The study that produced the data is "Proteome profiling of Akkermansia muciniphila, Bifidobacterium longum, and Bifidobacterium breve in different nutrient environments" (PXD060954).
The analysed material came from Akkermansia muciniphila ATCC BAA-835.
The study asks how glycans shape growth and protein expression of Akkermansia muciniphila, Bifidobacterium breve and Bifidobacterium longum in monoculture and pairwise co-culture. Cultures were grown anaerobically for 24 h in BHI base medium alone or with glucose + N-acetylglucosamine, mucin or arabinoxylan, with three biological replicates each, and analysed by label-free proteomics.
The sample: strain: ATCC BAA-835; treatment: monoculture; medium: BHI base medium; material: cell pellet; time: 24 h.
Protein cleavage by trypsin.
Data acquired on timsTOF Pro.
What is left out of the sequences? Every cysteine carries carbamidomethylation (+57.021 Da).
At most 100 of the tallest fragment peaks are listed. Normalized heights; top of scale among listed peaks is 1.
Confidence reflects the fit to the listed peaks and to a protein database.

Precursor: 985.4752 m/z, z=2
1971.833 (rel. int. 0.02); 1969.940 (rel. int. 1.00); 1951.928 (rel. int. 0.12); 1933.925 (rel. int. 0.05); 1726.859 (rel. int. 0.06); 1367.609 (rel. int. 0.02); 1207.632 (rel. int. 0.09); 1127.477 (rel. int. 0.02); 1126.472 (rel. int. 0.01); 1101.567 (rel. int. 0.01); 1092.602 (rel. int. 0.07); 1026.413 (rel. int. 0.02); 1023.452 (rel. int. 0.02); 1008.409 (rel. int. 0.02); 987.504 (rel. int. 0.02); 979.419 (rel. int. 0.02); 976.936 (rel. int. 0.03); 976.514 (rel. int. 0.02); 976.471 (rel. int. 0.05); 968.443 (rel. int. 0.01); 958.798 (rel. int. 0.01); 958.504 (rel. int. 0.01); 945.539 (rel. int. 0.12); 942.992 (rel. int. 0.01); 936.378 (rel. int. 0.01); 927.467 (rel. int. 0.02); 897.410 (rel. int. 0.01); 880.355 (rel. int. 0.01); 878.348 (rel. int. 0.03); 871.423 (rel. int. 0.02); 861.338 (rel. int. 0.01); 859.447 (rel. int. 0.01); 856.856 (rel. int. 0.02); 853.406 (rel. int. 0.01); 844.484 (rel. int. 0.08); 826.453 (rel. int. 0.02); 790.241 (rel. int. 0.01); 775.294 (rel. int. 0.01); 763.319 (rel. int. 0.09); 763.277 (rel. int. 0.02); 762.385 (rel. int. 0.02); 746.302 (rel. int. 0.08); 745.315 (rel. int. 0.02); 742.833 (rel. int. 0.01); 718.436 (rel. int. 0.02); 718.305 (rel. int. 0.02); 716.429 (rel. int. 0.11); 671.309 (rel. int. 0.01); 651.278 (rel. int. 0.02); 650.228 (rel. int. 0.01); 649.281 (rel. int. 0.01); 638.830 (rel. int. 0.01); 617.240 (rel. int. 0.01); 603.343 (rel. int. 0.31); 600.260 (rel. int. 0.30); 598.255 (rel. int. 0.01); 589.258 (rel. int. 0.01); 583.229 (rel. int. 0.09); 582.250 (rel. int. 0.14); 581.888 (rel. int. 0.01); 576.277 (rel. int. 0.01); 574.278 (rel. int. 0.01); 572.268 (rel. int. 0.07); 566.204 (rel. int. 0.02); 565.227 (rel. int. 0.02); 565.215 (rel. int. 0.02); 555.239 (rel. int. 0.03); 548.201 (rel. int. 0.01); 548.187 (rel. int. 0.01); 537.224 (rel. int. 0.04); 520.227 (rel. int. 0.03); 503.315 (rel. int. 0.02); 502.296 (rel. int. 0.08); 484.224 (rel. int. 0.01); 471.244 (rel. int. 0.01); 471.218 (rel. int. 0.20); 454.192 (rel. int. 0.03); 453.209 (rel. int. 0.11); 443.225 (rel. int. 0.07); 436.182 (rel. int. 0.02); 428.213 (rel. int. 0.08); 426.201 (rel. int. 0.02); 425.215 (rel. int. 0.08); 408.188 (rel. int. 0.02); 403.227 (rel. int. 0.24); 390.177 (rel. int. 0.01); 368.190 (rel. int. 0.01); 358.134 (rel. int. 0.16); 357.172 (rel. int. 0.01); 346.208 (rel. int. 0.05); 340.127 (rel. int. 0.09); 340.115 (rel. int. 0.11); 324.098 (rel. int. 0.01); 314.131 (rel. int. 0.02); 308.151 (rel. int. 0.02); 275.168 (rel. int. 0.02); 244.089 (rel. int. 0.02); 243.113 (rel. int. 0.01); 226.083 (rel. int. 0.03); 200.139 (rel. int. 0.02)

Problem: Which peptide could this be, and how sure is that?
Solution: ENNLEYDFTQITVGAGAK
Confidence in the match: very strong
Could also be: n/a

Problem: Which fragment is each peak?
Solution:
200.14 → y2-H2O
226.08 → b2-H2O
244.09 → b2
275.17 → y3
340.13 → b3-H2O
346.21 → y4
357.17 → int NLE
358.13 → b3
403.23 → y5
443.23 → a4
453.21 → b4-H2O
454.19 → b4-NH3
471.22 → b4
502.30 → y6
572.27 → a5
582.25 → b5-H2O
583.23 → b5-NH3
600.26 → b5
603.34 → y7
716.43 → y8
745.32 → b6-H2O
746.30 → b6-NH3
763.32 → b6
844.48 → y9
878.35 → b7
945.54 → y10
976.47 → prec-H2O++
1092.60 → y11
1126.47 → b9
1207.63 → y12
1367.61 → b11
1726.86 → y16
1969.94 → prec

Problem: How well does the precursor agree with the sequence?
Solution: The calculated m/z equals 985.4787; accordingly, the error equals -3.6 ppm.

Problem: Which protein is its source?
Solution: Aminotransferase (Amuc_1589, B2ULM2), residues 84 to 101.